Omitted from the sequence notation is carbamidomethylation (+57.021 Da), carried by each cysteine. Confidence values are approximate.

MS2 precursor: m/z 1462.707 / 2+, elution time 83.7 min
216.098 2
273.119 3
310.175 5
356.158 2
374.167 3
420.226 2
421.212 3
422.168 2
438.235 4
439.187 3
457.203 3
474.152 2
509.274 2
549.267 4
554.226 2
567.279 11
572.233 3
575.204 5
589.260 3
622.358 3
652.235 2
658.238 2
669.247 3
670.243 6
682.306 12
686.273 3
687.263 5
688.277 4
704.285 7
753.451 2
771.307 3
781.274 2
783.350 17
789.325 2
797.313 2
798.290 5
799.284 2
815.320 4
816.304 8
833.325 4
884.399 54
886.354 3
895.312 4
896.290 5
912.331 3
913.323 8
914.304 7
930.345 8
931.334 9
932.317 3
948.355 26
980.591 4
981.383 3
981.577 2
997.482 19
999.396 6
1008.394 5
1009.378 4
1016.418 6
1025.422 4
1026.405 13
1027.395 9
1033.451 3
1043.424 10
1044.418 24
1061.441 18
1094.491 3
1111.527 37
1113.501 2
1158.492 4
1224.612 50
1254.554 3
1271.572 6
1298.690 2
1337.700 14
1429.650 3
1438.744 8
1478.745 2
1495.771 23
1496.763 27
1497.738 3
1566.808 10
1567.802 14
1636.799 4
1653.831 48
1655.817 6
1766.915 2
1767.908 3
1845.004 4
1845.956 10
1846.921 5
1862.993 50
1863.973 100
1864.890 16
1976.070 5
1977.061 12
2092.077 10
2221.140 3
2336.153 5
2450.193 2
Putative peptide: TGNTTNDEDLPISAGTILNITTDEQYK, probability 0.99
Modifications: none
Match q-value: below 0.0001
From protein: Pyruvate kinase (SMACR_04927, A0A8S8ZME6)
Location: 105-131
Protein's organism: Sordaria macrospora
Observed mass: 2923.399 Da
Identified fragments: 216.10 -> NT internal; 273.12 -> b3; 310.18 -> y2; 356.16 -> b4-H2O; 374.17 -> b4; 420.23 -> y3-H2O; 421.21 -> y3-NH3; 438.24 -> y3; 457.20 -> b5-H2O; 549.27 -> y4-H2O; 567.28 -> y4; 572.23 -> b6-NH3; 589.26 -> b6; 682.31 -> y5; 686.27 -> b7-H2O; 687.26 -> b7-NH3; 704.29 -> b7; 783.35 -> y6; 815.32 -> b8-H2O; 816.30 -> b8-NH3; 833.33 -> b8; 884.40 -> y7; 930.35 -> b9-H2O; 931.33 -> b9-NH3; 948.36 -> b9; 997.48 -> y8; 1033.45 -> a10; 1043.42 -> b10-H2O; 1044.42 -> b10-NH3; 1061.44 -> b10; 1094.49 -> y9-NH3; 1111.53 -> y9; 1158.49 -> b11; 1224.61 -> y10; 1254.55 -> b12-NH3; 1271.57 -> b12; 1337.70 -> y11; 1429.65 -> b14; 1438.74 -> y12; 1478.75 -> y13-NH3; 1495.77 -> y13; 1496.76 -> y13 isotope; 1566.81 -> y14; 1567.80 -> y14 isotope; 1636.80 -> y15-NH3; 1653.83 -> y15; 1766.92 -> y16; 1767.91 -> y16 isotope; 1845.96 -> y17-H2O; 1846.92 -> y17-NH3; 1863.97 -> y17; 1977.06 -> y18; 2092.08 -> y19; 2221.14 -> y20; 2336.15 -> y21; 2450.19 -> y22

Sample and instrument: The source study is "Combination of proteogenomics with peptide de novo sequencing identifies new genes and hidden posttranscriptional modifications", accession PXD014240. Sample from Sordaria macrospora. Conditions of this sample: strain: R19027 (wild type); genotype: wild type; genome: PRJNA391581; material: mycelium; time: 7 days; medium: BMM liquid medium; method: trypsin digestion, pH 8. Protease used: trypsin.